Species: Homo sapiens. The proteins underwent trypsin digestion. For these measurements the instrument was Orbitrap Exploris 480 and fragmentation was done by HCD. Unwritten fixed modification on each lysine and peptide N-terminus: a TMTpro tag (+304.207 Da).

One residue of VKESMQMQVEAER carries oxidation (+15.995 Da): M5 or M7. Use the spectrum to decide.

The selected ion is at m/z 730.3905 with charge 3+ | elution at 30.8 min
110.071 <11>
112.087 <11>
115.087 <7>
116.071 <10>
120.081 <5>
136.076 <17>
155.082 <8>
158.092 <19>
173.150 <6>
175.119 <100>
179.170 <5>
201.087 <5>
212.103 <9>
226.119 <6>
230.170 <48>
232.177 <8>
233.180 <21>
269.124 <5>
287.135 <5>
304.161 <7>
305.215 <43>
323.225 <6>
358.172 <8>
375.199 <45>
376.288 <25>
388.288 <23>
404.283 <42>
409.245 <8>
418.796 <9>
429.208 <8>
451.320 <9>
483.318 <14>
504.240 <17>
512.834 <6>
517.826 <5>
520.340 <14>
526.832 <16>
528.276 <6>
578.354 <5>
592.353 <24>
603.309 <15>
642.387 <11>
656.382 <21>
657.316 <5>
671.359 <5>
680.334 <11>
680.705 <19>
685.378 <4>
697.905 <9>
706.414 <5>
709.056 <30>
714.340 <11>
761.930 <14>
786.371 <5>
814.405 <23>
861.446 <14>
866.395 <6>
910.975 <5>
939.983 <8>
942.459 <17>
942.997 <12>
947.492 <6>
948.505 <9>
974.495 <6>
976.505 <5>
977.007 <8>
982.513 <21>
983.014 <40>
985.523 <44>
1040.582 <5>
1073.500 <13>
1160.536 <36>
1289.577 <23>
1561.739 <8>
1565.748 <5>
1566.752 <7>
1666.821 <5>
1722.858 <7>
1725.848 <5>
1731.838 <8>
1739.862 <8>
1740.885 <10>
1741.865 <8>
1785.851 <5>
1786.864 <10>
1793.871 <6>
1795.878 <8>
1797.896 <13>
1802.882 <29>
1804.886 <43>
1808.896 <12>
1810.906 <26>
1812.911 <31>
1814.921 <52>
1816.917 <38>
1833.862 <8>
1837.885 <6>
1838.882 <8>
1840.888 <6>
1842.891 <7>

The modification is placed on M7, which gives VKESMQM[Oxidation]QVEAER. The evidence from b5^2 at 592.353 and b6^2 at 656.382 fits M7 and not M5.

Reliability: almost certain, 99%
Peak identities: 112.087: immonium R-NH3, 158.092: y1-NH3, 175.119: y1, 287.135: y2-NH3, 304.161: y2, 305.215: intact tag, 358.172: y3-NH3, 375.199: y3, 376.288: a1, 404.283: b1, 418.796: b2^2, 483.318: b3^2, 504.240: y4, 517.826: b4-H2O^2, 526.832: b4^2, 592.353: b5^2, 603.309: y5, 656.382: b6^2, 709.056: parent-CH4SO^3, 714.340: y6-NH3, 814.405: y7-CH4SO, 942.459: y8-CH4SO, 1073.500: y9-CH4SO, 1160.536: y10-CH4SO, 1289.577: y11-CH4SO